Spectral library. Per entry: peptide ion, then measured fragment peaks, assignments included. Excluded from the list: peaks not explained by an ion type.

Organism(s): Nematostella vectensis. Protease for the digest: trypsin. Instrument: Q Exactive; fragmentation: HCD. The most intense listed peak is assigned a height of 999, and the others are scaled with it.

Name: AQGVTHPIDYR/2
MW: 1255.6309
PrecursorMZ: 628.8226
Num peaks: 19
110.0715 206 Imm-H
136.0755 128 Imm-Y
175.1205 69 y1
183.0762 143 b2-NH3
200.1028 259 b2
239.1130 43 b3-H2O
240.1336 103 GVT-H2O internal
257.1241 181 b3
258.1447 83 GVT internal
338.1819 999 y2
529.2786 88 y9^2
576.2870 47 b6-H2O
584.7892 41 y10-NH3^2
594.2991 128 b6
663.3464 395 y5
800.3997 107 y6
901.4502 181 y7
919.4595 172 b9
1057.5352 192 y9
ID confidence: 99%